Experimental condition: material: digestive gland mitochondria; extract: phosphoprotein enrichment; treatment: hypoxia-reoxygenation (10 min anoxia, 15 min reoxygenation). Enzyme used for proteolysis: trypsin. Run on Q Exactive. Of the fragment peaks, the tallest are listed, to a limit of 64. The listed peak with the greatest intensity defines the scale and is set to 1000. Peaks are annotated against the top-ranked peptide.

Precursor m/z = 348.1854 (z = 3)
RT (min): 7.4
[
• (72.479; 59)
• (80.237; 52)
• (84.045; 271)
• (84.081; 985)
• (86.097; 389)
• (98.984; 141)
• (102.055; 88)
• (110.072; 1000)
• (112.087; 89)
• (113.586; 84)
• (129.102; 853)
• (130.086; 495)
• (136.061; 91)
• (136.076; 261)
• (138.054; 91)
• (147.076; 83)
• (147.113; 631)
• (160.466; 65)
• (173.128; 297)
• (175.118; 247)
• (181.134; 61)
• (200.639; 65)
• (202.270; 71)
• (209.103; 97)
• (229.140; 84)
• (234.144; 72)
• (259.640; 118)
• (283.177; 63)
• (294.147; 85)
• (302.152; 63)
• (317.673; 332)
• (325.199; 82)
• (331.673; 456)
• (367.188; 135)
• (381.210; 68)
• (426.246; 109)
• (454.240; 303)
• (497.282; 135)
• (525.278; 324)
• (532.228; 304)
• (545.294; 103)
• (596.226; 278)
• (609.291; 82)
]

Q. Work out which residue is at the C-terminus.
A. The residue is lysine (K).

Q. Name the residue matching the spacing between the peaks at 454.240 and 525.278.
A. That is a gap of 71.038, so it matches alanine (A) (residue mass 71.037).

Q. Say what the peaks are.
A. Imm-H = 110.072 | Imm-K-NH3 = 84.081 | y1-H2O = 129.102 | y1 = 147.113 | y1-NH3 = 130.086 | b6 2+ = 331.673 | b5 = 525.278 | b4 = 454.240 | Imm-E-H2O = 84.045 | Imm-Y = 136.076 | b7 2+ = 367.188 | a5 = 497.282 | y4 2+ = 259.640 | a4 = 426.246 | internal AH = 209.103 | Imm-R-NH3 = 112.087 | Imm-E = 102.055 | y2-NH3 2+ = 147.076 | b3 = 325.199 | y3 = 381.210

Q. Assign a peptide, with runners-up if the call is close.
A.
  RPAEAHAYK [99%]

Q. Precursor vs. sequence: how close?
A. Compared with the calculated m/z (348.1858), the error amounts to -1.2 ppm.